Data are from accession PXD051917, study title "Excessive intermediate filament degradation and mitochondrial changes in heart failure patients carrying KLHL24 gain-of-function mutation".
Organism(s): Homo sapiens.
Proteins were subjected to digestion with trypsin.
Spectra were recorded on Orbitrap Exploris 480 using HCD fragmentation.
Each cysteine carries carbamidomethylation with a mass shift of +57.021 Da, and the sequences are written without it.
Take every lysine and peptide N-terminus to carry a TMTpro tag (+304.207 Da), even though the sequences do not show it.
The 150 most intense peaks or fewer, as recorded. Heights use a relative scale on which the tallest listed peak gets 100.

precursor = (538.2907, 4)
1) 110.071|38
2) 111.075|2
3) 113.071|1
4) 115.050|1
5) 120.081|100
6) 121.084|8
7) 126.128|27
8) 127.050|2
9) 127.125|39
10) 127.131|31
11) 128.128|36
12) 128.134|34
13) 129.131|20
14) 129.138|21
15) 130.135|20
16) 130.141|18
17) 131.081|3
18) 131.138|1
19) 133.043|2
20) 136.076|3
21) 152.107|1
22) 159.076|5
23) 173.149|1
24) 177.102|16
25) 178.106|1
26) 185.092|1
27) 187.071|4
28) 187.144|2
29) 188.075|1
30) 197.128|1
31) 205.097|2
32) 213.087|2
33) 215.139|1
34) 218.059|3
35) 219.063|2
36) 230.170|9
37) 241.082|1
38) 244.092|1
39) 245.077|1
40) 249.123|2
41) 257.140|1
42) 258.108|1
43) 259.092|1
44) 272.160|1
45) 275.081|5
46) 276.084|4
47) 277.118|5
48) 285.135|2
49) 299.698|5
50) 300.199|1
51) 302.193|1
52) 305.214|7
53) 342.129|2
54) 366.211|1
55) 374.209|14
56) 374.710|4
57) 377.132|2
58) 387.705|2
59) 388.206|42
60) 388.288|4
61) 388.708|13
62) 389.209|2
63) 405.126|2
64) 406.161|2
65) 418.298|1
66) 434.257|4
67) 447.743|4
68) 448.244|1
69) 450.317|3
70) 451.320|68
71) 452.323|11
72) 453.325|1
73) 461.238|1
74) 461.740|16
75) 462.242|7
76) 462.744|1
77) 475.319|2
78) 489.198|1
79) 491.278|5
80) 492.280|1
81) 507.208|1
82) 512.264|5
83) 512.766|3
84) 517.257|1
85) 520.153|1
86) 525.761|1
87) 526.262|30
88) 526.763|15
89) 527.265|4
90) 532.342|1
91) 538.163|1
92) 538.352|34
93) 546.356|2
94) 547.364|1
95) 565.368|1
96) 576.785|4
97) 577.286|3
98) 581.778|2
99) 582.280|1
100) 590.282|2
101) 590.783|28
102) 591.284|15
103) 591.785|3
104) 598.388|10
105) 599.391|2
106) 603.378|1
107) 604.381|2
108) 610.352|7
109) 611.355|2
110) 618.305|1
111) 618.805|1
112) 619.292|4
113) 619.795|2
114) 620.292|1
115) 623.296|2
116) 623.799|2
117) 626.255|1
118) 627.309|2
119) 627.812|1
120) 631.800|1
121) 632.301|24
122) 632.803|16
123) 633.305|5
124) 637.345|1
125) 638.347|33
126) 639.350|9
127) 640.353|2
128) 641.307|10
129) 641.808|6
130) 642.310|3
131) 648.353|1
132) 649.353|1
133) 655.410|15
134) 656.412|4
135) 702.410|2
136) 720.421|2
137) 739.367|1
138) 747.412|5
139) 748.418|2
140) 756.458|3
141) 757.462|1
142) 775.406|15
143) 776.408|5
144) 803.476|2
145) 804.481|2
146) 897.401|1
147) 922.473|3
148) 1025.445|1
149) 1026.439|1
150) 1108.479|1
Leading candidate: EGFHFEETLTGFK
Conf.: 99%
Modified residues: only the fixed ones
Formula: C88[13C]14H150N18[15N]4O28
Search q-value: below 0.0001
Taxon: Homo sapiens
Observed mass: 2149.134 Da
Labelled peaks:
110.071	imm H
111.075	imm H isotope
120.081	imm F
121.084	imm F isotope
126.128	reporter
127.125	reporter
127.131	reporter
128.128	reporter
128.134	reporter
129.131	reporter
129.138	reporter
130.135	reporter
130.141	reporter
131.081	internal TG-28
131.138	reporter
159.076	internal TG
177.102	internal GF-28
178.106	internal GF-28 isotope
187.144	internal TL-28
197.128	internal TL-18
205.097	internal GF
215.139	internal TL
241.082	internal EE-18
249.123	internal FE-28
257.140	internal FH-28
259.092	internal EE
272.160	internal LTG
277.118	internal FE
285.135	internal FH
299.698	y2^2
300.199	y2^2 isotope
305.214	intact tag
388.206	b4^2
388.708	b4^2 isotope
389.209	b4^2 2nd isotope
406.161	internal FEE
434.257	b1
451.320	y1
452.323	y1 isotope
453.325	y1 2nd isotope
461.740	b5^2
462.242	b5^2 isotope
462.744	b5^2 2nd isotope
491.278	b2
492.280	b2 isotope
507.208	internal FEET
517.257	b6-18^2
526.262	b6^2
526.763	b6^2 isotope
527.265	b6^2 2nd isotope
581.778	b7-18^2
582.280	b7-18^2 isotope
590.783	b7^2
591.284	b7^2 isotope
591.785	b7^2 2nd isotope
598.388	y2
599.391	y2 isotope
610.352	a3
611.355	a3 isotope
632.301	b8-18^2
632.803	b8-18^2 isotope
633.305	b8-18^2 2nd isotope
638.347	b3
639.350	b3 isotope
640.353	b3 2nd isotope
641.307	b8^2
641.808	b8^2 isotope
642.310	b8^2 2nd isotope
655.410	y3
656.412	y3 isotope
739.367	b10-18^2
747.412	a4
748.418	a4 isotope
756.458	y4
757.462	y4 isotope
775.406	b4
776.408	b4 isotope
922.473	b5